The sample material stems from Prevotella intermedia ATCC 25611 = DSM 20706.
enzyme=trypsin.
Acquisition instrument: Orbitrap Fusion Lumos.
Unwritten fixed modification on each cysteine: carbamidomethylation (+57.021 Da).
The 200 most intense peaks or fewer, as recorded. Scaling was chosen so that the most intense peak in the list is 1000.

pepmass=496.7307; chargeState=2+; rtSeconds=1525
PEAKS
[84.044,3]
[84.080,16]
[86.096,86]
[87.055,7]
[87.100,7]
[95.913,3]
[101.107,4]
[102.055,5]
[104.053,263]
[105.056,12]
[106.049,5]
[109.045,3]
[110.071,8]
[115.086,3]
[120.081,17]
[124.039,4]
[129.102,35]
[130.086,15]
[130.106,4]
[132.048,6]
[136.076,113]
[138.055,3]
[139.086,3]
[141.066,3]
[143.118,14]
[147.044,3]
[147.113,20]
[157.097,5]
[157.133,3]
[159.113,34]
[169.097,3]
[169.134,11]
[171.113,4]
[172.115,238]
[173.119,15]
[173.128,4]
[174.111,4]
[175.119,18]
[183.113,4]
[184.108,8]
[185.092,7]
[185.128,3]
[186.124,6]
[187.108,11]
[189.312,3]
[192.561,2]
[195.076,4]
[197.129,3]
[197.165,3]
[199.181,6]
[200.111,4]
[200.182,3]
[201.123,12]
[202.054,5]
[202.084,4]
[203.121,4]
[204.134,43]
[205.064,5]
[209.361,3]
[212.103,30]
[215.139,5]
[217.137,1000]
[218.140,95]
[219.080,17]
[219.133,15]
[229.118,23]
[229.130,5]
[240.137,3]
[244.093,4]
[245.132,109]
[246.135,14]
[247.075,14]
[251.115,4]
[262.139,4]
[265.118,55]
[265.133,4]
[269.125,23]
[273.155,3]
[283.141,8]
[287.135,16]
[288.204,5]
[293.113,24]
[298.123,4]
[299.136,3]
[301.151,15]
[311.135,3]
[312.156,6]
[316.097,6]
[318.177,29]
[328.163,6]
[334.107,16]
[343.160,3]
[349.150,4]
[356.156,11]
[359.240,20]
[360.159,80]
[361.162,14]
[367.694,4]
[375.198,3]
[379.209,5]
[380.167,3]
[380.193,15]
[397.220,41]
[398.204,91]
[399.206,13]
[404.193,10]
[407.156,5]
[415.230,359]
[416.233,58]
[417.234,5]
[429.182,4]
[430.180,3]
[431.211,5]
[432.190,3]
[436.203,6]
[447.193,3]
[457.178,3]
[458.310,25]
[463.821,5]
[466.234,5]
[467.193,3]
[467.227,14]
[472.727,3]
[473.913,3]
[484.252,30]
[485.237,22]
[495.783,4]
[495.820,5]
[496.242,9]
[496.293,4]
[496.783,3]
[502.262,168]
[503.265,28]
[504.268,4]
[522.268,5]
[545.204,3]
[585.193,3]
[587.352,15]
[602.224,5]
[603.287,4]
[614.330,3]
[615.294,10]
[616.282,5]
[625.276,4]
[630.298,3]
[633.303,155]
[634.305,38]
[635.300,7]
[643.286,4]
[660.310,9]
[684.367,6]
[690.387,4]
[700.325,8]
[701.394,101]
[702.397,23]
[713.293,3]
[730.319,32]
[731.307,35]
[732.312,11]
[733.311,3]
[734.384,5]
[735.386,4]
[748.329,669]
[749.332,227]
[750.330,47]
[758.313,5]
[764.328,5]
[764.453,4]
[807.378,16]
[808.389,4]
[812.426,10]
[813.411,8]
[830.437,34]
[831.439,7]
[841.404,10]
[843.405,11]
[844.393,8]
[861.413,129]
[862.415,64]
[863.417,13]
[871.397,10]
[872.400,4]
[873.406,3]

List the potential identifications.
MIDMSPNGK
How sure: high, 99%
Competing matches: none in contention

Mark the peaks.
y1: 147.113
y2: 204.134
y3: 318.177
y4: 415.230
y5: 502.262
y6: 633.303
y7: 748.329
y8: 861.413
y8^2: 431.211
b2: 245.132
b3: 360.159
y1-H2O: 129.102
y1-NH3: 130.086
y2-H2O: 186.124
y2-NH3: 187.108
y3-NH3: 301.151
y4-H2O: 397.220
y4-NH3: 398.204
y5-H2O: 484.252
y5-NH3: 485.237
y6-H2O: 615.294
y6-NH3: 616.282
y7-H2O: 730.319
y7-NH3: 731.307
y8-H2O: 843.405
y8-NH3: 844.393
a2: 217.137
int SP-CO: 157.097
int PN-CO: 184.108
int SP: 185.092
int ID-CO: 201.123
int PN: 212.103
int MS: 219.080
int ID: 229.118
int DM: 247.075
int PNG: 269.125
int SPN: 299.136
int DMS-H2O: 316.097
int DMS: 334.107
int SPNG: 356.156
int IDMS: 447.193
imm K-NH3: 84.080
imm L/I: 86.096
imm N: 87.055
imm K: 101.107
imm M: 104.053
imm L/I 13C: 87.100
imm M 13C: 105.056
y1-H2O 13C: 130.106
a2 13C: 218.140
b2 13C: 246.135
b3 13C: 361.162
y4-NH3 13C: 399.206
y4 13C: 416.233
y4 13C2: 417.234
y5 13C: 503.265
y5 13C2: 504.268
y6 13C: 634.305
y7-NH3 13C: 732.312
y7-NH3 13C2: 733.311
y7 13C: 749.332
y7 13C2: 750.330
y8 13C: 862.415
y8 13C2: 863.417
Apparently also in the isolation window: YENEVALR [z=2] - y1 175.119, y2 288.204, b2 293.113, y3 359.240, b3 407.156, y4 458.310, y5 587.352, y6 701.394, y7 830.437